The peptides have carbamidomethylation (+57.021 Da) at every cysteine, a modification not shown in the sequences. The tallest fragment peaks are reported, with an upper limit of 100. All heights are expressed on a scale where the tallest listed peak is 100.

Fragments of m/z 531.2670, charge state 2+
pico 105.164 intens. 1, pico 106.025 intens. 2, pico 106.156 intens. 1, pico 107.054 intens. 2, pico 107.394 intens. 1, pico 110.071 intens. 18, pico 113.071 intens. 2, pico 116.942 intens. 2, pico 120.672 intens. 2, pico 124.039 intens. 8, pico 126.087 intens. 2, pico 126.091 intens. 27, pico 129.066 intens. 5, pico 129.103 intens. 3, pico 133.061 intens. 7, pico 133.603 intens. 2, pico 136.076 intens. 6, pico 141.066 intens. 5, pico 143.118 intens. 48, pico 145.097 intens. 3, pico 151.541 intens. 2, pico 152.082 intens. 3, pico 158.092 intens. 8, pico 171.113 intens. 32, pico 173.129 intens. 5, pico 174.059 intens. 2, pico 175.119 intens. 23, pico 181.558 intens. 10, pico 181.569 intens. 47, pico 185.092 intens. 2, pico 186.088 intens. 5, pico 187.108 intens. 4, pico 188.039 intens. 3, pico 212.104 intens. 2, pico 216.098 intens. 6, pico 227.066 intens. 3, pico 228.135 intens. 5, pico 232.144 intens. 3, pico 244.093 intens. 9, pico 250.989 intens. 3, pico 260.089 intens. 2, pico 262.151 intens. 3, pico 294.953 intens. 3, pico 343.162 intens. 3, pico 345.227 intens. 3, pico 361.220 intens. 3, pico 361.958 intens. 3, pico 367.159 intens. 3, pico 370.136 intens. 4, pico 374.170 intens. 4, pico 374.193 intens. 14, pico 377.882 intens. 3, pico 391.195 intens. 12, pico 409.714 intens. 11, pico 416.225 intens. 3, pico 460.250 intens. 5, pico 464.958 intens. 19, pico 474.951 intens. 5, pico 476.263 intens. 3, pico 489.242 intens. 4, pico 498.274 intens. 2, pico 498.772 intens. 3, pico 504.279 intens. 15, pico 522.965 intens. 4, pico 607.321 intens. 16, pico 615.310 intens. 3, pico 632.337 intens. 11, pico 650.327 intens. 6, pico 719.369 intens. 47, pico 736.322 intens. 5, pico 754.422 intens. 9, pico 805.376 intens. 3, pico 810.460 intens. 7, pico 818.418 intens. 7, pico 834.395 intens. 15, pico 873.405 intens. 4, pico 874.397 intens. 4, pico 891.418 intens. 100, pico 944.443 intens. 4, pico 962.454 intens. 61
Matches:
1. VAGDSQLSER (prob. 0.99)
Molecular formula: C42H72N14O18
Monoisotopic mass: 1060.5149 Da
Error: +4.3 ppm
Share of listed intensity explained: 55%
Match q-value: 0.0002
Observed mass: 1060.519 Da
Order not fixed by the main ion series: S8-E9
Peak labels: 175.119 -> y1, 391.195 -> y3, 504.279 -> y4, 632.337 -> y5, 719.369 -> y6, 834.395 -> y7, 891.418 -> y8, 962.454 -> y9, 171.113 -> b2, 228.135 -> b3, 343.162 -> b4, 158.092 -> y1-NH3, 374.170 -> y3-NH3, 615.310 -> y5-NH3, 873.405 -> y8-H2O, 874.397 -> y8-NH3, 944.443 -> y9-H2O, 143.118 -> a2, 129.066 -> AG internal, 216.098 -> SQ internal, 244.093 -> AGD internal, 260.089 -> GDS internal

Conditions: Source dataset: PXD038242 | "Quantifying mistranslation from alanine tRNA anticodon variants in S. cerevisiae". Taxon: Saccharomyces cerevisiae. The study measures how much alanine is wrongly incorporated into yeast proteins when cells express one of 57 alanine tRNAs with altered anticodons. Each strain carries a single-copy plasmid with one tRNA variant under doxycycline induction, and the proteome is analysed by LC-MS/MS to detect substitutions of the codon-specified amino acid by alanine. Experimental condition: material: cells; medium: medium lacking leucine and uracil. For digestion, trypsin was used. Instrument and fragmentation method: Orbitrap Eclipse, HCD.